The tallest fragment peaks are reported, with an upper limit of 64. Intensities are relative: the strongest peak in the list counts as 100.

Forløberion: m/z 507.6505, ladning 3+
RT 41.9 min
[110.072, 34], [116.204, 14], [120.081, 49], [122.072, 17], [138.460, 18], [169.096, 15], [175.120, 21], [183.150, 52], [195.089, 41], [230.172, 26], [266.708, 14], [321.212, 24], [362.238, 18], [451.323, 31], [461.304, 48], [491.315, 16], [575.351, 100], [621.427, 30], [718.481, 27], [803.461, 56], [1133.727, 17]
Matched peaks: 451.323: y1; 621.427: y3; 718.481: y4; 362.238: b1; 461.304: b2; 575.351: b3; 803.461: b5; 491.315: y2-NH3
Peptide: (tmtpro)-GVNLDPLGK(tmtpro)
Estimated probability: 99%
Mass error: +5.1 ppm
Share of listed intensity explained: 49%
Bond coverage: 6 of 8
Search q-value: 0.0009
Taxon: Mus musculus
Order taken from the database: L4-D5, L7-G8

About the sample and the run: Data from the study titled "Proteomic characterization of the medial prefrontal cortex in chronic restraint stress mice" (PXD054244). The origin of the sample is Mus musculus. Sample details: material: medial prefrontal cortex. The enzyme used for digestion was trypsin. The spectra were recorded on Orbitrap Fusion Lumos.